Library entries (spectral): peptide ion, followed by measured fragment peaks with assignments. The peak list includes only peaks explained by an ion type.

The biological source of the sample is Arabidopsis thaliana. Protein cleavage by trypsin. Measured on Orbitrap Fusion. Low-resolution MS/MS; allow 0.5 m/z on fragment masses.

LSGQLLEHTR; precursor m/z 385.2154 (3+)
173.09 13 a(2)
175.05 24 y(1)
201.19 4 b(2)
276.26 17 y(2)
368.17 9 b(4)-H2O
395.24 4 y(3)-H2O
413.19 48 y(3)
414.12 9 y(3) iso1
524.25 10 y(4)-H2O
542.29 67 y(4)
543.31 13 y(4) iso1
655.37 100 y(5)
656.35 15 y(5) iso1
751.44 7 y(6)-NH3
768.45 77 y(6)
769.42 13 y(6) iso1
896.61 7 y(7)
Confidence in the match: 99%